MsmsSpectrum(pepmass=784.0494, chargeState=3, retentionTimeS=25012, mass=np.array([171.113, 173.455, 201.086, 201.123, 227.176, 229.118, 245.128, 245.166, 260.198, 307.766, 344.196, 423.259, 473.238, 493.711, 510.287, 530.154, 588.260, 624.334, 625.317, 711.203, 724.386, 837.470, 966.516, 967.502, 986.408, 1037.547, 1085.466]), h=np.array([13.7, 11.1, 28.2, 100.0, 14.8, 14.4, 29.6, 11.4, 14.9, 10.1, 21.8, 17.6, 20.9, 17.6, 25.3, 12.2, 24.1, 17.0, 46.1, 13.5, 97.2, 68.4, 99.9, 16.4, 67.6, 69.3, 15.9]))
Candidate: DIPFVEDGPEDVAEIVN[+0.9840]SYIK [98%]
PTMs: deamidation on N17
Molecular formula: C106H160N22O38
Precursor mass error: -0.0 ppm
Intensity explained: 74%
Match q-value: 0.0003
Fragment assignments: 171.113 (int(VA)), 201.086 (int(AE)), 201.123 (a2+), 229.118 (b2+), 245.128 (int(PF)), 260.198 (y2+), 344.196 (int(PFV)), 423.259 (y3+), 473.238 (b4+), 510.287 (y4+), 625.317 (y5+), 724.386 (y6+), 837.470 (y7+), 966.516 (y8+), 1037.547 (y9+)

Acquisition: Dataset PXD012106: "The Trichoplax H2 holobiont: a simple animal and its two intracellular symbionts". In terms of species, the sample is from Trichoplax sp. H2. Cleaved with trypsin. Instrument: Q Exactive, HCD.